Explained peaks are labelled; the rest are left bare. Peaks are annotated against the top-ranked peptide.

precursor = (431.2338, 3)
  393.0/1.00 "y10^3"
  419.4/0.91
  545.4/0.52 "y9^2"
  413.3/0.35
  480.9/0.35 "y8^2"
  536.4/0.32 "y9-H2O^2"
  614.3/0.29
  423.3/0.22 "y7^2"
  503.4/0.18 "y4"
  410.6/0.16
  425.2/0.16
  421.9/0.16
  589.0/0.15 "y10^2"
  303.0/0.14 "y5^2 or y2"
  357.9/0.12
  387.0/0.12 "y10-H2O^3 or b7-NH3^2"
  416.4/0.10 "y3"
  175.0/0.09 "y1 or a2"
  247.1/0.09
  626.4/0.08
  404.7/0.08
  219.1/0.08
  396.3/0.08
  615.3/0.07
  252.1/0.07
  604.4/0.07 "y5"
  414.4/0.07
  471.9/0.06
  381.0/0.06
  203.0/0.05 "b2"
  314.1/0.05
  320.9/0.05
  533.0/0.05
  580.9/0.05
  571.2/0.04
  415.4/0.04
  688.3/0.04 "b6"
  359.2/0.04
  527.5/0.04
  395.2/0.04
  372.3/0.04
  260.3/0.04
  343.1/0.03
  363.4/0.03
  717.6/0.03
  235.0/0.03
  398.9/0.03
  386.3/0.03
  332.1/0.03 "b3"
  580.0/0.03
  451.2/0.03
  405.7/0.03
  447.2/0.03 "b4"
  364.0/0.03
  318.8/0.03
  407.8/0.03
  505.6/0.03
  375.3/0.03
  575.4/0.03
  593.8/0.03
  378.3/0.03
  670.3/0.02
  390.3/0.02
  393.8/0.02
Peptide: DSEDKLTSIKR
Probability correct: 99%
Competing matches: none found
Formula: C53H94N16O21 | Calculated mass: 1290.6779 Da | Error: +1.3 ppm | Bond coverage: 7 of 10 | Source protein: Polyribonucleotide nucleotidyltransferase (NWMN_0470, A0A0H3K746) | Protein positions: 110-120 | Neutral mass: 1290.680 Da | Order taken from the database: K5-L6, I9-R11

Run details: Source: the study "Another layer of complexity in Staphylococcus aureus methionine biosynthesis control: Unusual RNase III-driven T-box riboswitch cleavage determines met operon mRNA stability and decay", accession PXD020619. Sample origin: Staphylococcus aureus subsp. aureus str. Newman. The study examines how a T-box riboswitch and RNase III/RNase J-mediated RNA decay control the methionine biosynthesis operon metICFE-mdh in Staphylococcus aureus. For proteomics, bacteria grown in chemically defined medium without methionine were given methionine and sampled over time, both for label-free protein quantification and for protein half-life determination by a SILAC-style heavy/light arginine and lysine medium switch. Protein digestion was performed with trypsin. Fragmentation method: CID. Low-resolution MS/MS; allow 0.5 m/z on fragment masses.